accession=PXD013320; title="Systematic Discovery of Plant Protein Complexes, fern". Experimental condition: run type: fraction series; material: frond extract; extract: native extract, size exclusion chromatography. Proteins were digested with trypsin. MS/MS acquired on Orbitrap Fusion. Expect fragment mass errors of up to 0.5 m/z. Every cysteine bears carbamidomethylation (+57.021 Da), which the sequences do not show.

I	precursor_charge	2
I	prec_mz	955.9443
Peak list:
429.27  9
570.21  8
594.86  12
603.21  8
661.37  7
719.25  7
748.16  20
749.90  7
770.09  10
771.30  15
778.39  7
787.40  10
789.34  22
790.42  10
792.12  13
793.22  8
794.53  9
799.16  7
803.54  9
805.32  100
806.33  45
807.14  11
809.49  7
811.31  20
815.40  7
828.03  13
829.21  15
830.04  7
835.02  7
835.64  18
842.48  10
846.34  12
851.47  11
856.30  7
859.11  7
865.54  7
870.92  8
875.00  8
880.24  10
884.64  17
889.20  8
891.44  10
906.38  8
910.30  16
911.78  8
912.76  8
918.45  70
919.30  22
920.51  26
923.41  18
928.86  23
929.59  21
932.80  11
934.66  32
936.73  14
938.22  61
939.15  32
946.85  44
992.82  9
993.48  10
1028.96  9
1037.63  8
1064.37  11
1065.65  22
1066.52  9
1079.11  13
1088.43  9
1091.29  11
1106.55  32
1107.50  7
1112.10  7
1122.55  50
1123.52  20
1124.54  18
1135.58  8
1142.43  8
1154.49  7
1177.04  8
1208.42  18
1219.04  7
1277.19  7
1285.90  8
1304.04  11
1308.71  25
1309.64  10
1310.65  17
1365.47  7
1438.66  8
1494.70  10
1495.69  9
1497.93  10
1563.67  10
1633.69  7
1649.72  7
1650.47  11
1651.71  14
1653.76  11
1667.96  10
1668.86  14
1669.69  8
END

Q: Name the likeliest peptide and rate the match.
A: LESSGEWGFIGSNSDTPK (secure, 99%)

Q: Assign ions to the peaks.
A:
- 805.32: y8
- 918.45: y9
- 1122.55: y11
- 806.33: y8 isotope
- 946.85: precursor-H2O++
- 1106.55: b10
- 1308.71: y12
- 789.34: b7
- 1065.65: y10
- 919.30: y9 isotope
- 1123.52: y11 isotope
- 771.30: b7-H2O
- 1651.71: y16-NH3
- 1668.86: y16
- 846.34: b8
- 787.40: y8-H2O
- 993.48: b9
- 1309.64: y12 isotope
- 1563.67: y15-H2O
- 790.42: b7 isotope
- 1494.70: y14
- 1495.69: y14 isotope
- 1088.43: b10-H2O
- 1066.52: y10 isotope
- 603.21: b6
- 1135.58: a11
- 1669.69: y16 isotope
- 1107.50: b10 isotope
- 835.02: y16++
- 1649.72: b16-H2O
- 661.37: y6
- 719.25: y13++

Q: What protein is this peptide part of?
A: Rieske domain-containing protein (KP509_27G047600, A0A8T2RIS5), residues 289 to 306.